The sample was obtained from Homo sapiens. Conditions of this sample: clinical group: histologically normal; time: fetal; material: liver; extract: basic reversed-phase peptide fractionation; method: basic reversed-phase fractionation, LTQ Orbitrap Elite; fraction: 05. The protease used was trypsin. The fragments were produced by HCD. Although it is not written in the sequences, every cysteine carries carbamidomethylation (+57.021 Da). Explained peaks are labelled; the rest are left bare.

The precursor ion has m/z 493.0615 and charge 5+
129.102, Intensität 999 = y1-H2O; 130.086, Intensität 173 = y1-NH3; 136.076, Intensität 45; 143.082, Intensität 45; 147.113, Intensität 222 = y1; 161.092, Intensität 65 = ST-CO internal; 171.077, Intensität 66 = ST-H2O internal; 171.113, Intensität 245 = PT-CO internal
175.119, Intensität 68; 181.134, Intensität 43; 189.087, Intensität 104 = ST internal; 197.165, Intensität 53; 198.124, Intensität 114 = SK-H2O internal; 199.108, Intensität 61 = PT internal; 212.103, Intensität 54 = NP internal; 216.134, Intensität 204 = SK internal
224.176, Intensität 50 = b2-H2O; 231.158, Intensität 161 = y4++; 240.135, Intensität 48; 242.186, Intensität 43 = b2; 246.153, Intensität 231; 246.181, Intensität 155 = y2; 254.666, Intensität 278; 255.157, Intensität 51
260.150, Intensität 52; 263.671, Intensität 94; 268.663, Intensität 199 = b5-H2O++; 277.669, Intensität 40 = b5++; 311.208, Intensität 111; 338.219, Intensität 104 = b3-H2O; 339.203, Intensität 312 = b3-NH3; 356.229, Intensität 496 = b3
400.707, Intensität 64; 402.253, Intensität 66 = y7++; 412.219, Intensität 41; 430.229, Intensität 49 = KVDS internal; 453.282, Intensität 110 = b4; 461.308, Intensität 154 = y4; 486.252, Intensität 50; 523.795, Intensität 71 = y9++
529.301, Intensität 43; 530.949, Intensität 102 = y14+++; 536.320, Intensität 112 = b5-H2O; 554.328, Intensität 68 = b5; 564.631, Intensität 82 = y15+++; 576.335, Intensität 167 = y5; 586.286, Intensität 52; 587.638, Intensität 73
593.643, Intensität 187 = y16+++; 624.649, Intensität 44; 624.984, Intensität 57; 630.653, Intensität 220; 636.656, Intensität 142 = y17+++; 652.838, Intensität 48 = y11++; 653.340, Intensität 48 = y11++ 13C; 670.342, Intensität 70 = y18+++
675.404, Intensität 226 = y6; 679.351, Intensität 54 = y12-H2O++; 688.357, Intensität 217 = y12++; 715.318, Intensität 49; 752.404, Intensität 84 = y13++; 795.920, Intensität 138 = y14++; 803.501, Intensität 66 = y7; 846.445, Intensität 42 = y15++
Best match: KINPTESTSKAEENEKVDSKVK (very strong, 99%)
PTMs: none
Error: +0.1 ppm
Cleavages seen: 17 of 21
Protein: Motile sperm domain-containing protein 2 (MOSPD2, Q8NHP6)